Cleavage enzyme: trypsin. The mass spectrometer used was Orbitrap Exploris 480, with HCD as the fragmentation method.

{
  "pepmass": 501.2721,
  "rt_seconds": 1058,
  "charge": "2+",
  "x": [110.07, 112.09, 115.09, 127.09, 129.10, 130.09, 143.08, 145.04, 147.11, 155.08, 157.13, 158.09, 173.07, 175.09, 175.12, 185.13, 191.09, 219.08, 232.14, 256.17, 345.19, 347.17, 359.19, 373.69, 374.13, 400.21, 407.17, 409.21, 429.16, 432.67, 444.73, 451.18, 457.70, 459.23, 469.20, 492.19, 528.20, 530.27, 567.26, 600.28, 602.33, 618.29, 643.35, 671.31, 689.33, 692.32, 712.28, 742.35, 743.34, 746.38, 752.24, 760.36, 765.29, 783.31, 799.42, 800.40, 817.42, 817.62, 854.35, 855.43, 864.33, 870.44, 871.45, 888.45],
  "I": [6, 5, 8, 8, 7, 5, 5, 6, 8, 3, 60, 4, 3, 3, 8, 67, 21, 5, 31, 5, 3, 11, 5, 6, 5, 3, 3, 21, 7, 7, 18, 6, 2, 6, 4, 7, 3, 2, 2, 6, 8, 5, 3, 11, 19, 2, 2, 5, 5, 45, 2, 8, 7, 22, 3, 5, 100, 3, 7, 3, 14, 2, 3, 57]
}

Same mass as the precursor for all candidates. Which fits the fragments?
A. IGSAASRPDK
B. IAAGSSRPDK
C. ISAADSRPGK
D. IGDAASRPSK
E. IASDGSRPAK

B
Ion types: b and y; matched: 7 for A, 14 for B, 4 for C, 4 for D and 7 for E.

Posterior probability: 99%
Peak identities:
817.42,y8
185.13,b2
157.13,a2
888.45,y9
746.38,y7
409.21,y8^2+
444.73,y9^2+
147.11,y1
602.33,y5
115.09,internal-AA-CO
129.10,y1-H2O
373.69,y7^2+
143.08,internal-AA
359.19,y3
800.40,y8-NH3
256.17,b3
130.09,y1-NH3
112.09,immonium R-NH3
643.35,b7
345.19,y6^2+
400.21,y8-H2O^2+
855.43,b9
870.44,y9-H2O